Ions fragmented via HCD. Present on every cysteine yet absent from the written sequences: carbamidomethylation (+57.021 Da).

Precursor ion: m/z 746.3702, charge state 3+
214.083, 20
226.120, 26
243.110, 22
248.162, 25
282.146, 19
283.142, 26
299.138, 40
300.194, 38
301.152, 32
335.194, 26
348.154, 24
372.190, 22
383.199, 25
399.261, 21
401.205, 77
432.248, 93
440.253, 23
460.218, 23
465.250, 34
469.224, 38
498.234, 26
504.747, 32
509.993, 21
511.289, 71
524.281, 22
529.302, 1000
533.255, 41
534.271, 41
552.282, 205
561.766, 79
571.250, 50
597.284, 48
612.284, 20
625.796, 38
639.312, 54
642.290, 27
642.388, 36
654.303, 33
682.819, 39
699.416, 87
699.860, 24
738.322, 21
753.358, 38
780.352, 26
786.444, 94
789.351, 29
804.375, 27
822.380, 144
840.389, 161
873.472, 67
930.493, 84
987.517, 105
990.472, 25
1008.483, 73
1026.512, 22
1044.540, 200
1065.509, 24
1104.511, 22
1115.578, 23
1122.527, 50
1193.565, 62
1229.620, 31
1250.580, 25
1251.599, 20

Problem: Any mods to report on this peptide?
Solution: No, nothing to report.

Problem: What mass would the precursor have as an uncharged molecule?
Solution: 2236.089 Da, found by subtracting 1.00728 from the m/z and multiplying the difference by 3.

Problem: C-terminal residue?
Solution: K, that is, lysine.

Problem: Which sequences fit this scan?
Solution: SPGGPGVSGGSPAGGAGGGSSGLPPSTK (probable, 90%) or PSGGPGVSGGSPAGGAGGGSSGLPPSTK (outside chance, 5%)

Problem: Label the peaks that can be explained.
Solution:
m/z 529.302: y5
m/z 552.282: b7
m/z 1044.540: y12
m/z 840.389: b11
m/z 822.380: b11-18
m/z 987.517: y11
m/z 786.444: y8
m/z 432.248: y4
m/z 930.493: y10
m/z 1008.483: b13
m/z 511.289: y5-18
m/z 873.472: y9
m/z 1193.565: b16
m/z 639.312: b8
m/z 1122.527: b15
m/z 534.271: b7-18
m/z 299.138: b4
m/z 753.358: b10
m/z 642.388: y6
m/z 465.250: int(PGGPGV)
m/z 301.152: int(GVSG)
m/z 1229.620: y15
m/z 283.142: int(PAGG)
m/z 335.194: y3
m/z 226.120: int(PAG)
m/z 990.472: b13-18
m/z 248.162: y2
m/z 1250.580: b17
m/z 1065.509: b14
m/z 1115.578: y13
m/z 1104.511: b15-18
m/z 243.110: int(GGAG)
m/z 282.146: int(PPS)